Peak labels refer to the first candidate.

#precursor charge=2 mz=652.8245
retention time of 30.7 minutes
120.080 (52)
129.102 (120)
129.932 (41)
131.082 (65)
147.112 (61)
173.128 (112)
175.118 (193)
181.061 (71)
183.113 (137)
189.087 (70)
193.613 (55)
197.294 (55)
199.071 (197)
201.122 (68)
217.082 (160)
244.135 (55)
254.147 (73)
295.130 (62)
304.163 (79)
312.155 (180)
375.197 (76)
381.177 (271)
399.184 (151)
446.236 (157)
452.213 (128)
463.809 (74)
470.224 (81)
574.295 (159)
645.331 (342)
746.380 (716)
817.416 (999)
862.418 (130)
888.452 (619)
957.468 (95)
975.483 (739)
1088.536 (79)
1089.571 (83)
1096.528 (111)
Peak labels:
175.118	y1
304.163	y2
375.197	y3
446.236	y4
574.295	y5
645.331	y6
746.380	y7
817.416	y8
888.452	y9
975.483	y10
217.082	b2
957.468	y10-H2O
199.071	b2-H2O
312.155	b3-H2O
399.184	b4-H2O
470.224	b5-H2O
189.087	a2
173.128	internal SL-CO
183.113	internal SL-H2O
201.122	internal SL
Peptide call: ESLSAATAQAAER
Reliability: 99%
Other contenders: n/a
Modifications: none
Calculated mass: 1303.6368 Da
Mass error: -1.8 ppm
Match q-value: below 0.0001
Protein's organism: Homo sapiens
Observed mass: 1303.634 Da

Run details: Biological source: Homo sapiens. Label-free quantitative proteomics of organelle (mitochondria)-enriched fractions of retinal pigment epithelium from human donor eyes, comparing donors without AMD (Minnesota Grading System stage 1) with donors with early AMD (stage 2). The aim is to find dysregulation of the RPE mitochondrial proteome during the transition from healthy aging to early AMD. Experimental condition: material: retinal pigment epithelium, organelle-enriched fraction; clinical group: no AMD (Minnesota Grading System stage 1). Digested with trypsin. Instrument used: Orbitrap Fusion Lumos.